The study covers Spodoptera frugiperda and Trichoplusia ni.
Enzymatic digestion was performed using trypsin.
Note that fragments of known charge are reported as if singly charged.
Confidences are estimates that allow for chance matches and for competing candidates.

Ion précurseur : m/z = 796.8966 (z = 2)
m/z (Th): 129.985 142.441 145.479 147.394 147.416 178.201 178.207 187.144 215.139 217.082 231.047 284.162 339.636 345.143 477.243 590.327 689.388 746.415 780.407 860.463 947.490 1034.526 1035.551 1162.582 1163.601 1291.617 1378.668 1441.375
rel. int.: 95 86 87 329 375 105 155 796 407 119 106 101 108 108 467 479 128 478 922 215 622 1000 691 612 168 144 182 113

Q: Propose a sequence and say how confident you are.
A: TLSEQSSNGVITNSR, almost certain

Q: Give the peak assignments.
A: 477.24 -> y4 | 590.33 -> y5 | 689.39 -> y6 | 746.42 -> y7 | 860.46 -> y8 | 947.49 -> y9 | 1034.53 -> y10 | 1162.58 -> y11 | 1291.62 -> y12 | 1378.67 -> y13 | 215.14 -> b2 | 284.16 -> b3-H2O | 187.14 -> a2 | 217.08 -> internal SE | 345.14 -> internal SEQ

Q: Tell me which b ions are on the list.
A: b2.